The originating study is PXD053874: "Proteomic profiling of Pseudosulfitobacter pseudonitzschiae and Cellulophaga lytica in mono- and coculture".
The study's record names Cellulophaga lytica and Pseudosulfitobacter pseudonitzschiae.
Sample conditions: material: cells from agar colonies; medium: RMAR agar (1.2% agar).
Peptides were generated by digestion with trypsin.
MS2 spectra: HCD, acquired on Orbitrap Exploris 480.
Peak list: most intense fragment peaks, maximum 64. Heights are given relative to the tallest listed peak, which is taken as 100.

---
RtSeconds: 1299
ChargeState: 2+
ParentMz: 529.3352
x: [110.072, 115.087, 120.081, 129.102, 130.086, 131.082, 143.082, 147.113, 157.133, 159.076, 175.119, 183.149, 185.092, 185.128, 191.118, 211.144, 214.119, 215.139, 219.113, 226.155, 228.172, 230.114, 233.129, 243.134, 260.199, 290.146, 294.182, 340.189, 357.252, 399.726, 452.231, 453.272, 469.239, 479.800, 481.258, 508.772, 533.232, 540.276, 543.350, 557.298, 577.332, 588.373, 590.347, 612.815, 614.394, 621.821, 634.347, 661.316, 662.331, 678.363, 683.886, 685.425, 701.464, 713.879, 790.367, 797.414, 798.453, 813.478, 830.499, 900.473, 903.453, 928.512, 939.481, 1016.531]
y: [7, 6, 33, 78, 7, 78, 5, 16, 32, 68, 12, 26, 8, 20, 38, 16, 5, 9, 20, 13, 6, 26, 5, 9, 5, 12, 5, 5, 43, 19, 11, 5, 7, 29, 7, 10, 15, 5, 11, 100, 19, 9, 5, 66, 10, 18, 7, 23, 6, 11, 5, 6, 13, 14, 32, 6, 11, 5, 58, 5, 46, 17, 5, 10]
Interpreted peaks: 147.113 (y(1)+) | 260.199 (y(2)+) | 588.373 (y(6)+) | 701.464 (y(7)+) | 830.499 (y(8)+) | 479.800 (y(9)++) | 228.172 (b(2)+) | 129.102 (y(1)-H2O+) | 130.086 (y(1)-NH3+) | 813.478 (y(8)-NH3+) | 211.144 (b(2)-NH3+) | 340.189 (b(3)-NH3+) | 453.272 (b(4)-NH3+)
Putative IDs:
  VKELTGLGLK [fairly confident, 90%]
Modified residues: none | Calculated monoisotopic mass: 1056.6543 Da | Precursor mass error: +1.5 ppm | Matched intensity: 20% | Bond coverage: 6 of 9 | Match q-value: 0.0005 | From protein: Large ribosomal subunit protein bL12 (rplL, F0RA31) | Location: 77-86 | Precursor neutral mass: 1056.656 Da | Termini: one end was not made by the enzyme